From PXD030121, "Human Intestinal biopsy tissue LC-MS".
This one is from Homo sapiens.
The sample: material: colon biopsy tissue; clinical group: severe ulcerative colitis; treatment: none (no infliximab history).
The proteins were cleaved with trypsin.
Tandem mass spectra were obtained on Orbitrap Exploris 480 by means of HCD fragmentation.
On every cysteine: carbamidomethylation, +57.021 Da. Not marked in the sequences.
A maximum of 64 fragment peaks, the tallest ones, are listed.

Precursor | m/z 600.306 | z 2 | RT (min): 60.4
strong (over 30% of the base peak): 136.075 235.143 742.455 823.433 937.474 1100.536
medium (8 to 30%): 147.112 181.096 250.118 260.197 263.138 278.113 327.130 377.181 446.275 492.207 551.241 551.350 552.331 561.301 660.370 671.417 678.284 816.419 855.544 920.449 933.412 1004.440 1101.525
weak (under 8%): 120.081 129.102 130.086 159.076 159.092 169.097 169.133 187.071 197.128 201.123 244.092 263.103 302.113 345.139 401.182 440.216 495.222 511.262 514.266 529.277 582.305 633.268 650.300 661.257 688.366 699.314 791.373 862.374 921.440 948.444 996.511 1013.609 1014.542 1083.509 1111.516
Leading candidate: VYNYVDWIK
Estimated confidence: very strong, 99%
Mods: none; Chemical formula: C59H82N12O15
Peak annotations: 129.102 [y1-H2O+]; 130.086 [y1-NH3+]; 136.075 [Imm-Y]; 147.112 [y1+]; 159.092 [Imm-W]; 235.143 [a2+]; 250.118 [int(YN-CO)]; 260.197 [y2+]; 263.138 [b2+]; 278.113 [int(YN)]; 302.113 [int(DW)]; 377.181 [b3+]; 401.182 [int(VDW)]; 446.275 [y3+]; 492.207 [int(NYVD)]; 514.266 [int(VDWI)]; 561.301 [y4+]; 660.370 [y5+]; 823.433 [y6+]; 920.449 [y7-NH3+]; 937.474 [y7+]; 1083.509 [y8-NH3+]; 1100.536 [y8+]